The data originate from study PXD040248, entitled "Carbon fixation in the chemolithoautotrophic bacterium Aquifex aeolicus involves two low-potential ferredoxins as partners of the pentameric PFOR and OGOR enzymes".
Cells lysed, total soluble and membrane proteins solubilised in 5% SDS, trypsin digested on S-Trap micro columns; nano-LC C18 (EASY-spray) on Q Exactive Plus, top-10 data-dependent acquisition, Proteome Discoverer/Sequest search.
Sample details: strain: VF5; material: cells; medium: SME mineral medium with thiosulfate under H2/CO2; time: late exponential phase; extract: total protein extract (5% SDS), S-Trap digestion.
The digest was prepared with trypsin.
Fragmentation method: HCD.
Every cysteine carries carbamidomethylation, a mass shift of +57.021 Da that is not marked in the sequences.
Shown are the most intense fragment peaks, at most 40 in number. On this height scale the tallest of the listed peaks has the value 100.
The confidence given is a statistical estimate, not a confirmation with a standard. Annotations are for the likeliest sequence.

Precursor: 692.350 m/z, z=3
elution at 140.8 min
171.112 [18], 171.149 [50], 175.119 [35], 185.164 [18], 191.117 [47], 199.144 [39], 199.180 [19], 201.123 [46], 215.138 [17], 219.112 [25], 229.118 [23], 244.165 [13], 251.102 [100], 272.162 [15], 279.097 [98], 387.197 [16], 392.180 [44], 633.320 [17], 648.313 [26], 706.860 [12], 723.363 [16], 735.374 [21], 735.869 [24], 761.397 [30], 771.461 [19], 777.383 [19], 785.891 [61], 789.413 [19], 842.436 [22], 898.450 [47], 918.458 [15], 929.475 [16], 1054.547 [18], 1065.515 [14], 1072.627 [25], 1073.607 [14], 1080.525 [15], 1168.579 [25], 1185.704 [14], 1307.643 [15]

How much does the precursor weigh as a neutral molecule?
2074.028 Da, which is the difference m/z − 1.00728 multiplied by 3.

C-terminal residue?
R, that is, arginine.

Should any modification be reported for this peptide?
Modifications to report: none.

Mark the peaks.
175.12: y_1 +R
387.20: y_3 +PD
648.31: y_5 +FN
761.40: y_6 +I
898.45: y_7 +H
1054.55: y_9 +GV
1168.58: y_10 +N
706.86: y_12++ +LM
735.37: y_13++ +G
785.89: y_14++ +T
842.44: y_15++ +I
279.10: b_2 +DY
392.18: b_3 +L
777.38: y_14-NH3++
251.10: a_2
171.11: internal GL
215.14: internal IT
272.16: internal ITG

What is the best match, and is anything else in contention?
DYLITGLMNGVHIFNPDR
Probability correct: 0.99
Alternatives: nothing close

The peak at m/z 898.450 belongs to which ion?
The peak at m/z 898.450 is y_7: the last 7 residues (HIFNPDR), charge 1+.

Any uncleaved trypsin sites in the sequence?
No.